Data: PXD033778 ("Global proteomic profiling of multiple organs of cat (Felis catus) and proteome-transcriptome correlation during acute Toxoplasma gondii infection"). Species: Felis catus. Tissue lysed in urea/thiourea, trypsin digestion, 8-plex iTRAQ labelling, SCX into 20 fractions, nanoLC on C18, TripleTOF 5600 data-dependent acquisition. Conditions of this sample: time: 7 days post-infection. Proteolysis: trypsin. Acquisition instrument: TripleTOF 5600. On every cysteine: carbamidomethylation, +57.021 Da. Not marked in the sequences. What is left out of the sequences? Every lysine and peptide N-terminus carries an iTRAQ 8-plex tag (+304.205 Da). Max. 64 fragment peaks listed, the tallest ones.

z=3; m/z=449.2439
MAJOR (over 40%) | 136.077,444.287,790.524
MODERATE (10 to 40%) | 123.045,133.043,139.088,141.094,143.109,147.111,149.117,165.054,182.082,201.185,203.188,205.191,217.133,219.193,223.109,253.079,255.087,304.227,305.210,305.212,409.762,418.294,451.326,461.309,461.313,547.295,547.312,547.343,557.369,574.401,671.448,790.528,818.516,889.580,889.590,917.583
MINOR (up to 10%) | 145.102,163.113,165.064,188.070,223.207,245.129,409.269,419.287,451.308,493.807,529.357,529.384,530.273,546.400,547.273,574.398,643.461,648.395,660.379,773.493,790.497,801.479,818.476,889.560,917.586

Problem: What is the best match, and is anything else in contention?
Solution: RLPFVCSY - almost certain

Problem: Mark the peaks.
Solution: 182.082 (y1), 461.313 (b1), 574.398 (b2), 671.448 (b3), 818.516 (b4), 409.762 (b4^2), 917.586 (b5), 557.369 (b2-17), 546.400 (a2), 643.461 (a3), 790.524 (a4), 889.590 (a5), 133.043 (immonium C(cam)), 136.077 (immonium Y), 305.212 (cleaved tag)

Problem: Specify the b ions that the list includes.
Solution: b1, b2, b3, b4 and b5.

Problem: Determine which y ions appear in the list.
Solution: y1.

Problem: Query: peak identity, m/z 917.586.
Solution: What appears at m/z 917.586 is b5, namely the first 5 residues (RLPFV), charge 1+.